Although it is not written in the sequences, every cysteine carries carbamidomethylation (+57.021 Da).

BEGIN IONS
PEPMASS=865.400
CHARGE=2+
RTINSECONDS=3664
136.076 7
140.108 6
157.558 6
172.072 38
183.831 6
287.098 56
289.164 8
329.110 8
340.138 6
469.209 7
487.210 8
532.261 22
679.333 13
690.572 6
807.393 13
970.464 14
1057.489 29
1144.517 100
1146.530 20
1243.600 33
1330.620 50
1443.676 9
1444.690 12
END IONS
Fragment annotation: y2 +NR 289.164, y4 +GW 532.261, y5 +F 679.333, y6 +Q 807.393, y7 +Y 970.464, y8 +S 1057.489, y9 +S 1144.517, y10 +V 1243.600, y11 +S 1330.620, b2 +NG 172.072, b3 +D 287.098, b5 +LS 487.210, b5-H2O 469.209, imm Y 136.076
Top candidate: NGDLSVSSYQFGWNR
Estimated probability: 99%
Other contenders: none found
Molecular formula: C76H108N22O25
Bonds covered: 11 of 14
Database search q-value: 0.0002
From protein: Probable arabinan endo-1,5-alpha-L-arabinosidase C (abnC, Q2U1X8)
Species: Aspergillus oryzae
Observed mass: 1728.785 Da
Order not shown by the fragments: N1-G2, G12-W13, N14-R15

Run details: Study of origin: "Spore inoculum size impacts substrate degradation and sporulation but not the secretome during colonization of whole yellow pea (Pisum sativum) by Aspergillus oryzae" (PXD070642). Species listed for the study: Lathyrus oleraceus and Aspergillus oryzae RIB40. Experimental condition: material: aqueous extract of colonized pea; time: 7 days; medium: whole yellow pea (solid-state fermentation). The digesting enzyme was trypsin. The peptides were measured on Orbitrap Exploris 480.